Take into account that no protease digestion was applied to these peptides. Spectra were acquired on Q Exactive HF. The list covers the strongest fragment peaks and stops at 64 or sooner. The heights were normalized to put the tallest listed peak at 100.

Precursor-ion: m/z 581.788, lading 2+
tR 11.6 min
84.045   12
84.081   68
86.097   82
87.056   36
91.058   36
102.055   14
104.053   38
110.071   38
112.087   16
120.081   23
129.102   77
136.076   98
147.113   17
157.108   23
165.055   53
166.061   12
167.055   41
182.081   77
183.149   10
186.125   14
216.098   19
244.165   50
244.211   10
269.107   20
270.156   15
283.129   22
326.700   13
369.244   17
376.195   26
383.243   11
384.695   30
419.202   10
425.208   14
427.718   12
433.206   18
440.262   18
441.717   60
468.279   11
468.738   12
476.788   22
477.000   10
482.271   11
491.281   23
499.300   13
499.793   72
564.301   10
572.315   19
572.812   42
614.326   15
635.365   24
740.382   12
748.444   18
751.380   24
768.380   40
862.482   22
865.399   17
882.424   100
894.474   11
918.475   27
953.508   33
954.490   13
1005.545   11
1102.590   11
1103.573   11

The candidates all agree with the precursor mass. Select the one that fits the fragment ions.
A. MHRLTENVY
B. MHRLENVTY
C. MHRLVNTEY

Option A, MHRLTENVY. Count of matched b and y ions: 8 for A, 5 for B and 4 for C.

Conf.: very strong, 98%
Peak labels: 84.045: imm. E-18; 86.097: imm. L/I; 87.056: imm. N; 102.055: imm. E; 104.053: imm. M; 110.071: imm. H; 112.087: imm. R-17; 136.076: imm. Y; 182.081: y1; 269.107: b2; 384.695: b6^2+; 425.208: b3; 433.206: b7-17^2+; 441.717: b7^2+; 740.382: a6; 768.380: b6; 865.399: b7-17; 882.424: b7; 894.474: y7